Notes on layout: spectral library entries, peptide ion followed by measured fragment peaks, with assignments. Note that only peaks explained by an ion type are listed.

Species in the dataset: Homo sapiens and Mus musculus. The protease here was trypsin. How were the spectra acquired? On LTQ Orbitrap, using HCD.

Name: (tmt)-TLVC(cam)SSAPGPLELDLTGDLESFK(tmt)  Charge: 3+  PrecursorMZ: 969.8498
155.081  326 = int. PG
183.149  297 = int. PL-CO
211.144  198 = int. PL
230.170  625 = whole tag
252.134  185 = int. PGP
274.103  124 = int. TGD
331.218  295 = b1
340.186  303 = int. PLE
365.218  227 = int. PGPL
376.276  670 = y1
444.303  523 = b2
494.260  302 = int. PGPLE
523.345  354 = y2
543.371  589 = b3
568.297  151 = int. PLELD
610.377  675 = y3
675.405  106 = a4
703.401  355 = b4
739.419  401 = y4
762.439  94 = a5
790.433  416 = b5
849.470  290 = a6
852.503  297 = y5
859.454  545 = b6-H2O
877.465  999 = b6
920.507  349 = a7
930.492  394 = b7-H2O
948.503  911 = b7
967.531  131 = y6
1024.551  422 = y7
1102.577  254 = b9
1125.599  220 = y8
Certainty: very strong